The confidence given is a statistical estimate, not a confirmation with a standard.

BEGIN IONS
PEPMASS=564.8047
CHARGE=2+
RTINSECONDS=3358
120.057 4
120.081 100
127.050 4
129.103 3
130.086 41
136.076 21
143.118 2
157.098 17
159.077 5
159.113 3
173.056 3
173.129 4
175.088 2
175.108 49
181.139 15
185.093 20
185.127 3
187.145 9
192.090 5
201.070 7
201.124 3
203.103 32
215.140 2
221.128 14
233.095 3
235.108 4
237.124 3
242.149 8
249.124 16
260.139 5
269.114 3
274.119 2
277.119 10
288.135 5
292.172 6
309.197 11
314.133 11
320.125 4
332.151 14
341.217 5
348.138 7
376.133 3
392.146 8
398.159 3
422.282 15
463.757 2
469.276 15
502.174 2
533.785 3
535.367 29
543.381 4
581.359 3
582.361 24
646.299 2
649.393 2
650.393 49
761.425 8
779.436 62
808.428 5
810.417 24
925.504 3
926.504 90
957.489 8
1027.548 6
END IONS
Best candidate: TTFEDLIQR(+6)
ID confidence: 0.99
Elemental formula: C43[13C]6H79N13O17 | Theoretical neutral mass: 1127.5918 Da | Precursor error: +2.7 ppm | Backbone bonds with an ion: 8 of 8 | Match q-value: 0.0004 | Source protein: Protein transport protein Sec31A (SEC31A, O94979) | Protein positions: 1121-1129 | Protein's organism: Homo sapiens | Neutral mass: 1127.595 Da | Order not shown by the fragments: none
Labelled peaks:
120.081 imm F
175.108 a2
181.139 y1
185.093 b2-H2O
203.103 b2
221.128 internal-TF-CO
242.149 internal-IQ
249.124 internal-TF
277.119 internal-FE
292.172 y2-NH3
309.197 y2
392.146 internal-FED
422.282 y3
463.757 y7 2+
535.367 y4
650.393 y5
761.425 y6-H2O
779.436 y6
926.504 y7
1027.548 y8

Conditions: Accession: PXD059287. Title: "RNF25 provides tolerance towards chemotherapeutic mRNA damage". Sample organism: Homo sapiens. Sample details: strain: HAP1; material: cells; dose: 5 µM; time: 4 hours; extract: diGly (ubiquitin remnant) peptide enrichment. Protein cleavage by trypsin. The spectra come from Q Exactive Plus, and fragmentation was by HCD.